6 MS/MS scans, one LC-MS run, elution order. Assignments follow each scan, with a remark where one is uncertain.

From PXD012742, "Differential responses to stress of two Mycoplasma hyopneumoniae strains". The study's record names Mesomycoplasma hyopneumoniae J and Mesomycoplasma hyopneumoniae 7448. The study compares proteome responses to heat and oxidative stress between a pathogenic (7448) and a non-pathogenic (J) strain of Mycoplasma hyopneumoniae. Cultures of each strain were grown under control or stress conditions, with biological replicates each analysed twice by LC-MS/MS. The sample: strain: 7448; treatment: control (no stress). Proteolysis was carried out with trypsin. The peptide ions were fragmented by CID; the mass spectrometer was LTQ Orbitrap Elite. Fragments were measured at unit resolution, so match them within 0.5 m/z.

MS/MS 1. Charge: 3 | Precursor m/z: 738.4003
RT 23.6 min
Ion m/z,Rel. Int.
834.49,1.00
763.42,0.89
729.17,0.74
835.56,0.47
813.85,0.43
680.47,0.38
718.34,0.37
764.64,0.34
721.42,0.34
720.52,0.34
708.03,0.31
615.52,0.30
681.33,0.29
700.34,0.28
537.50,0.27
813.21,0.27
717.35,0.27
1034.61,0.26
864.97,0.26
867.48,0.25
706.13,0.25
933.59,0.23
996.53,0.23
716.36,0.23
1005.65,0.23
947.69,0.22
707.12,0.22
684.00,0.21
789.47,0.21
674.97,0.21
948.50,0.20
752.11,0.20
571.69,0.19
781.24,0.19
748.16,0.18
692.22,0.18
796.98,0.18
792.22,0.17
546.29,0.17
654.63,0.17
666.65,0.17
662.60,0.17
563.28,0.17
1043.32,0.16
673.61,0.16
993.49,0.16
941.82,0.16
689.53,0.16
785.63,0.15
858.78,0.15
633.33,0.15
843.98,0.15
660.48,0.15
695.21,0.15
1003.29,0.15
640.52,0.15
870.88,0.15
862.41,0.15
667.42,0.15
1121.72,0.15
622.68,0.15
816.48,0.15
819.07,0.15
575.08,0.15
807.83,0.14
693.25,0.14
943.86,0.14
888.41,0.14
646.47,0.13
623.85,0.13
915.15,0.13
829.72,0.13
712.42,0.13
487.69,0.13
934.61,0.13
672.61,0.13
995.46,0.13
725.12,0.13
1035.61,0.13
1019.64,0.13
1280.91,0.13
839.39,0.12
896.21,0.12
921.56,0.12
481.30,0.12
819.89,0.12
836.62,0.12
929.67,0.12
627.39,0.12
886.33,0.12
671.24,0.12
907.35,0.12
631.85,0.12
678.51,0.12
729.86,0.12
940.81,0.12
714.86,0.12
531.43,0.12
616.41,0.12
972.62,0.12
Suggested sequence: SNGYKGNIVSASSLAPDLYKK at M+1 - 0.80; SN[+0.9840]GYKGNIVSASSLAPDLYKK - 0.20
The 1 Da shift has two readings: isotope or deamidation.
Interpreted peaks, taking the likeliest candidate:
mz,ion
763.42,y6
947.69,y8 +LA
1034.61,y9 +S
1121.72,y10 +S
640.52,y12++ +SA
896.21,y17++
721.42,b7
933.59,b9 +IV
546.29,b11++ +SA
633.33,b13++ +SS
816.48,b8-H2O or y7-H2O
834.49,y7 or b8
934.61,b9 M+1
1035.61,y9 M+1

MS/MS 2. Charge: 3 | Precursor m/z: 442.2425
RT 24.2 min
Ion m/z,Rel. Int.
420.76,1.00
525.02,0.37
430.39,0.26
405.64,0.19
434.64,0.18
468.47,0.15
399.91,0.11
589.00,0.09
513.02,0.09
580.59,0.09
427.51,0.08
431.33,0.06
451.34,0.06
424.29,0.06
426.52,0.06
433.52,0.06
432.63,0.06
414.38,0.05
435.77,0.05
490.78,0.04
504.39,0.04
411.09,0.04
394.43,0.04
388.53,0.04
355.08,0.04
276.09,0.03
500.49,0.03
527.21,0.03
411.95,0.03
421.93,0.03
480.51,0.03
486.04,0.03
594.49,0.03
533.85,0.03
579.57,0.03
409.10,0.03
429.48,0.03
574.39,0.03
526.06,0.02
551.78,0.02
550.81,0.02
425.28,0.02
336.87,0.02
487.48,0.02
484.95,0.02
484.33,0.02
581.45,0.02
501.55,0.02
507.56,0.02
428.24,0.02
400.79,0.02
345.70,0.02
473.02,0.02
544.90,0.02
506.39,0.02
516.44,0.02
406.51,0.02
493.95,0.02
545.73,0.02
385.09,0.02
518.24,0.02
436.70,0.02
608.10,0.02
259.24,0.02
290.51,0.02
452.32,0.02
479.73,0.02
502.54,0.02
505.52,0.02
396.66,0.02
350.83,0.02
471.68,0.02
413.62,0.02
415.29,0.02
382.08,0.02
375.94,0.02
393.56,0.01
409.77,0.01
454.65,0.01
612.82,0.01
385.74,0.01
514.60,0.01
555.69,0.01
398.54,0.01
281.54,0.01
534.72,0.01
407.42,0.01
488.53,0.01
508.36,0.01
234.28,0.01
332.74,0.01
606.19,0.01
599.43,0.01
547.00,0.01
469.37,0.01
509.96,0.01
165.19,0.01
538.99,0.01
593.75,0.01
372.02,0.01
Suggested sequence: M[+15.9949]QINLEKYIR at M+1 - 0.80; M[+15.9949]QIN[+0.9840]LEKYIR - 0.15
The 1 Da shift has two readings: isotope or deamidation.
Interpreted peaks, taking the likeliest candidate:
mz,ion
451.34,y3 +YIR
468.47,y7++
525.02,y8++ +I
589.00,y9++ +Q
276.09,b2 +M[+15.9949]Q
452.32,y3 M+1

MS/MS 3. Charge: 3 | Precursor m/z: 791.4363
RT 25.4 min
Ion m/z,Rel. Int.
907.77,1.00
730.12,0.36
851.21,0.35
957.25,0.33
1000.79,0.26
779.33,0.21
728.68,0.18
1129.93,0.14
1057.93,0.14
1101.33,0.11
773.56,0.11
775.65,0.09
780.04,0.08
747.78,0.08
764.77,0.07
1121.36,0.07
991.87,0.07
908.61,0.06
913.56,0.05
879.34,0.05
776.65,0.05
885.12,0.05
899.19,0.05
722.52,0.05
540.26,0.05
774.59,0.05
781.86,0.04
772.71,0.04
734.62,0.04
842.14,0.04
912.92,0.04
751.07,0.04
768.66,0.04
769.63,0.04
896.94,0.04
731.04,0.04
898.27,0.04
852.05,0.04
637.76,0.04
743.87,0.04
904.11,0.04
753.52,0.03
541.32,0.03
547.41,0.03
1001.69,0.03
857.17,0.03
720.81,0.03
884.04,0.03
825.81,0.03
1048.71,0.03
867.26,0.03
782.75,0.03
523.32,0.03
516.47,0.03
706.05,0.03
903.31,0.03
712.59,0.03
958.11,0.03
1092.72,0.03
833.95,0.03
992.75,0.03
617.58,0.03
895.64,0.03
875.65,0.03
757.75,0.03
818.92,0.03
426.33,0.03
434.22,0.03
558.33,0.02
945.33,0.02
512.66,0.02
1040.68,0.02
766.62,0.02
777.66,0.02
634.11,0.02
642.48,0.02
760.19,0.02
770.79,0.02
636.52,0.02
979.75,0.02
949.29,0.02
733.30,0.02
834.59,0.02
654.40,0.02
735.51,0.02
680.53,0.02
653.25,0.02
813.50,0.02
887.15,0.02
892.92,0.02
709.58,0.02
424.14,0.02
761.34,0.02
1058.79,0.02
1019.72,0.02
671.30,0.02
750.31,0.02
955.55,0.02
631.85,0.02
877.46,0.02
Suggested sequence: LGSNSVLNQPQTTKEQVISSLK at M+1 - 0.45; IGSNSVLNQPQTTKEQVISSLK at M+1 - 0.45
Leucine and isoleucine cannot be told apart here.
Interpreted peaks, taking the likeliest candidate:
mz,ion
434.22,y4
547.41,y5 +I
730.12,y13++
851.21,y15++ +NQ
907.77,y16++ +L
957.25,y17++ +V
1000.79,y18++ +S
1057.93,y19++ +N
1101.33,y20++ +S
1129.93,y21++ +G
558.33,b6

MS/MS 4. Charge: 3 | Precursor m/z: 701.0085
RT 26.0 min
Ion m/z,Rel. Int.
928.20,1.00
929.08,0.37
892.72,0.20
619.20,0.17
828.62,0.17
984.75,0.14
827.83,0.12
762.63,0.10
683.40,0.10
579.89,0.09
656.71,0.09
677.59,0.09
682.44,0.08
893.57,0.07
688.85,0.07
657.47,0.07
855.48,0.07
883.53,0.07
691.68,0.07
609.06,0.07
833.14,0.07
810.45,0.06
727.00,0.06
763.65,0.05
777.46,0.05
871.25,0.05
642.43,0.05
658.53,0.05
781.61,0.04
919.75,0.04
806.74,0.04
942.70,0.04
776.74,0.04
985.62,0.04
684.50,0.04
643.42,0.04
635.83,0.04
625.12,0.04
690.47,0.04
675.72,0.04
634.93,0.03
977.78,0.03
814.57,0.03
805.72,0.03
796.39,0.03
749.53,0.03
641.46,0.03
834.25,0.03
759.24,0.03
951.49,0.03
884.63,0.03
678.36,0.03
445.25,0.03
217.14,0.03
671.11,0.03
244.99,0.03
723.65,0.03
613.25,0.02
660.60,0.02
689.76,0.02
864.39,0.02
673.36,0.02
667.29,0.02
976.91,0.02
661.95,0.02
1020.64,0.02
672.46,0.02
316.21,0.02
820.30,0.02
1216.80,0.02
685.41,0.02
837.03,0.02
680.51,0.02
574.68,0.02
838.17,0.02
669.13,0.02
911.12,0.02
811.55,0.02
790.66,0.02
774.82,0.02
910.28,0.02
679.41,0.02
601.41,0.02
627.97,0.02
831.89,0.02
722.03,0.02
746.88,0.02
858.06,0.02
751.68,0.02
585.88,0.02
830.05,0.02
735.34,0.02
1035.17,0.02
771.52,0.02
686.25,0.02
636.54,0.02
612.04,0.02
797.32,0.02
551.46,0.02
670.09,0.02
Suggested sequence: MLAEMAVHHQSDFENIVK at M+2 - 0.98
Elemental formula: C91H143N25O28S2
Interpreted peaks:
mz,ion
864.39,y7
951.49,y8 +S
677.59,y11++ +HHQ
727.00,y12++ +V
762.63,y13++ +A
827.83,y14++ +M
892.72,y15++ +E
928.20,y16++ +A
984.75,y17++ +L
656.71,y17+++
244.99,b2 +ML
316.21,b3 +A
445.25,b4 +E
217.14,a2
619.20,y16+++ or a6

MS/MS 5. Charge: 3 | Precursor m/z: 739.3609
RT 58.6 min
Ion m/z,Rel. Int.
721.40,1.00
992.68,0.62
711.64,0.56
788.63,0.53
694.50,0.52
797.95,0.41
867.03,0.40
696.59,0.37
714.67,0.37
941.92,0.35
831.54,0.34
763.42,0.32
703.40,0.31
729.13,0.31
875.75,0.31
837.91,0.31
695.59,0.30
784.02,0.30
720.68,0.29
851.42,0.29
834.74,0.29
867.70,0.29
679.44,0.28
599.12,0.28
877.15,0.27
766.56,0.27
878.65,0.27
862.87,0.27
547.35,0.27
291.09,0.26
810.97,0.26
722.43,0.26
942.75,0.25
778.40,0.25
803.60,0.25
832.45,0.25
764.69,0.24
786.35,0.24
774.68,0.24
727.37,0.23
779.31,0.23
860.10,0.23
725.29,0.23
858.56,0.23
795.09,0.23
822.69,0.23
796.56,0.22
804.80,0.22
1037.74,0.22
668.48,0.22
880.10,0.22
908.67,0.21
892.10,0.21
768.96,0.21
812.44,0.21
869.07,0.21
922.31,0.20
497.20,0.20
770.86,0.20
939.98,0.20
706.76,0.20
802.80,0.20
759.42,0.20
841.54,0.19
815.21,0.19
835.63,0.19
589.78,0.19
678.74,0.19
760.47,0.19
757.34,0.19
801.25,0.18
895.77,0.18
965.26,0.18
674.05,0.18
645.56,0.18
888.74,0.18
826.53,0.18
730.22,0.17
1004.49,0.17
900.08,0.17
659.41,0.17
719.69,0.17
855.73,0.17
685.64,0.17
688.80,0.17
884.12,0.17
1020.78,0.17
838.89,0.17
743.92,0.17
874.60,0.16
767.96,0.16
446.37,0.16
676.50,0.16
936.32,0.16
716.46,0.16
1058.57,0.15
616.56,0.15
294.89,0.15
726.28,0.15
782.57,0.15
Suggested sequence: EM[+15.9949]DKPFLMAVEDVFTITGR at M+1 - 0.65; EMDKPFLM[+15.9949]AVEDVFTITGR at M+1 - 0.35
Same sequence; the site is what is uncertain.
Interpreted peaks, taking the likeliest candidate:
mz,ion
446.37,y4
547.35,y5 +T
694.50,y6 +F
908.67,y8 +DV
589.78,b10++
711.64,b12++ +ED
941.92,b16++
992.68,b17++ +T
695.59,y6 M+1

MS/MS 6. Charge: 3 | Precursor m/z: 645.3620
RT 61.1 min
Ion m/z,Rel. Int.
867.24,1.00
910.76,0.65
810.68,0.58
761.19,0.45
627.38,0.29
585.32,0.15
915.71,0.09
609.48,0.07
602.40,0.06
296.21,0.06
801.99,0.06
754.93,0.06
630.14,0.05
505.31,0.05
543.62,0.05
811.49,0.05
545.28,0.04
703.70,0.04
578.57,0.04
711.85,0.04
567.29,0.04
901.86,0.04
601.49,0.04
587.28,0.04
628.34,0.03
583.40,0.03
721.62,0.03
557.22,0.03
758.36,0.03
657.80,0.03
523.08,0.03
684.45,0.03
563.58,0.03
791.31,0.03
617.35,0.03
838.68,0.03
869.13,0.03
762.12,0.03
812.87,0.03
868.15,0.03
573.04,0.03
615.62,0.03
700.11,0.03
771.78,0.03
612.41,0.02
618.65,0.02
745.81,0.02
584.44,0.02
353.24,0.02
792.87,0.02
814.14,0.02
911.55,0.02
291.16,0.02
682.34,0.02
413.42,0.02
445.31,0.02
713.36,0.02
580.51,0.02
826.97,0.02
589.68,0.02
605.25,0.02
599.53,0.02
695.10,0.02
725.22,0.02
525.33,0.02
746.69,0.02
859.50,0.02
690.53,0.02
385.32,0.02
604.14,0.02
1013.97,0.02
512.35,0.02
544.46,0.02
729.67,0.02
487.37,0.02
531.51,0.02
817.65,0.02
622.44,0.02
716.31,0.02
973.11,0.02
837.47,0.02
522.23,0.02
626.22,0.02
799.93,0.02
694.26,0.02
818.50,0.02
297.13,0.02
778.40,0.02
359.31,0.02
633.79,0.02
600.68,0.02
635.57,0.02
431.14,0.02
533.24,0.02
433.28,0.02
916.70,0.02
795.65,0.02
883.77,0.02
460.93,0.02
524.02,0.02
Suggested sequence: ISLVDFVDLLKNSEKNV at M+1 - 0.90
Elemental formula: C87H145N21O28
Interpreted peaks:
mz,ion
761.19,y13++
810.68,y14++ +V
867.24,y15++ +L
910.76,y16++ +S
413.42,b4
296.21,b3-H2O